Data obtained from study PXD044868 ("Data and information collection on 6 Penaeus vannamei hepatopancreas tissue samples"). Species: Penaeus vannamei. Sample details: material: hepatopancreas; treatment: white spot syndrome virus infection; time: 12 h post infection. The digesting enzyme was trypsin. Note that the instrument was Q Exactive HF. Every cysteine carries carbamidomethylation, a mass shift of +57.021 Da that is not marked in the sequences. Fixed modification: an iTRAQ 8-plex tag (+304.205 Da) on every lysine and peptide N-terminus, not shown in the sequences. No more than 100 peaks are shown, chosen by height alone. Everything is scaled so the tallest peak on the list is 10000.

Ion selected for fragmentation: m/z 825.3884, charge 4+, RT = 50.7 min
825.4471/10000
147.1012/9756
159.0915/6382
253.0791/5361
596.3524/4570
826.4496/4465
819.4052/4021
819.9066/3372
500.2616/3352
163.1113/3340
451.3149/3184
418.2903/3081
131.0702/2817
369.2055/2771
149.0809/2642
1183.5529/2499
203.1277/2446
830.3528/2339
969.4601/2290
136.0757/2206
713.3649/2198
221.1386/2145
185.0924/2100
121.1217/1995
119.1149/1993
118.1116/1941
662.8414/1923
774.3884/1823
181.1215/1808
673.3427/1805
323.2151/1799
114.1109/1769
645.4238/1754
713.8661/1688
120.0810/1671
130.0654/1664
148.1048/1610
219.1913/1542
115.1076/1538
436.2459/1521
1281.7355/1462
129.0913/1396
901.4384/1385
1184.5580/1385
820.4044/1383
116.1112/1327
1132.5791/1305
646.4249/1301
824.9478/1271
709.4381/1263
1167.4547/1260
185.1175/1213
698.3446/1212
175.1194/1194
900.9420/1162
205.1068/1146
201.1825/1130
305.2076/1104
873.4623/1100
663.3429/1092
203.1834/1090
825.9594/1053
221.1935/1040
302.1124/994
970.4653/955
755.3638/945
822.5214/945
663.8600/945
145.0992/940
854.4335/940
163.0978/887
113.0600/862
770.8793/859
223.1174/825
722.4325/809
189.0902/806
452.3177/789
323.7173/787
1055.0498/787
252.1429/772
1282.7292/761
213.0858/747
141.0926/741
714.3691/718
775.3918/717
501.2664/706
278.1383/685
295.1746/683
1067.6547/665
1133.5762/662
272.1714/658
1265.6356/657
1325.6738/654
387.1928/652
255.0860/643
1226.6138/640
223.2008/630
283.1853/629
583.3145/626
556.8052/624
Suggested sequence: MFDGVDVDWEYPDTPDDKENFR (confident)
Modifications: only the fixed ones
Chemical formula: C133[13C]14H212N34[15N]2O48S
Calculated mass: 3297.5386 Da
Cleavages seen: 14 of 21
Source protein: Chitinase 1C (C7M84_003184, A0A3R7QGF3)
Location: 168-189
Protein's organism: Penaeus vannamei
Precursor neutral mass: 3297.524 Da
Peptide ends: one end was not made by the enzyme
Interpreted peaks: tag reporter (114.1109), tag reporter (115.1076), tag reporter (116.1112), tag reporter (118.1116), tag reporter (119.1149), tag reporter (121.1217), imm Y (136.0757), imm W (159.0915), y1 (175.1194), b1 (436.2459), y6²⁺ (556.8052), b2 (583.3145), y8²⁺ (662.8414), y8²⁺ isotope (663.3429), b3 (698.3446), y9²⁺ (713.3649), y9²⁺ isotope (713.8661), y9²⁺ 2nd isotope (714.3691), b4 (755.3638), y10²⁺ (770.8793), y11²⁺ (819.4052), y11²⁺ isotope (819.9066), y11²⁺ 2nd isotope (820.4044), b5 (854.4335), y12²⁺ (900.9420), y12²⁺ isotope (901.4384), b6 (969.4601), b6 isotope (970.4653), b8 (1183.5529), b8 isotope (1184.5580)